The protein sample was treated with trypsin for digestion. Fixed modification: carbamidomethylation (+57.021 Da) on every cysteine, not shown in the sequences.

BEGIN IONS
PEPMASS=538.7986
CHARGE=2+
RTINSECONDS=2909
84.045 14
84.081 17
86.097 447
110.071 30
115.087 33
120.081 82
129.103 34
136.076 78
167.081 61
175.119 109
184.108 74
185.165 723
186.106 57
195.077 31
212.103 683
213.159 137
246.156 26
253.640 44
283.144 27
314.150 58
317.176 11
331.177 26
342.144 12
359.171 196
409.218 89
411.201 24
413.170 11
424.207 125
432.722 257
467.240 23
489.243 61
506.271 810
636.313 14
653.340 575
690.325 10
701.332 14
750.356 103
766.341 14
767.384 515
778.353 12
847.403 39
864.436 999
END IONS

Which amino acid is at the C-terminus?
Residue: arginine (R).

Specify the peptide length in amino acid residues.
Length: 9 residues.

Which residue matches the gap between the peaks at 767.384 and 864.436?
Taking the difference yields 97.052, in agreement with proline (P), residue mass 97.053.

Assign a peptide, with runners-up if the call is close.
VIPNFPYAR
Est. probability: 99%
Alternatives: none found

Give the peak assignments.
ion	m/z
y1	175.119
y2	246.156
y3	409.218
y4	506.271
y4²⁺	253.640
y5	653.340
y6	767.384
y7	864.436
y7²⁺	432.722
b2	213.159
y4-NH3	489.243
y5-NH3	636.313
y6-NH3	750.356
y7-NH3	847.403
y7-NH3²⁺	424.207
a2	185.165
int PN-CO	184.108
int PN	212.103
int PNF	359.171
int PNFPYA	690.325
L/I immonium	86.097
F immonium	120.081
Y immonium	136.076

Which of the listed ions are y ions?
y1, y2, y3, y4, y5, y6 and y7.

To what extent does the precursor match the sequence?
We calculate m/z 538.7980, so the error is +1.1 ppm.

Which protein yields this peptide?
ribose-phosphate diphosphokinase (SMACR_00772, A0A8S8ZZX8), residues 94 to 102.

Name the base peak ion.
m/z 864.436 = y7; the last 7 residues (PNFPYAR), charge 1+.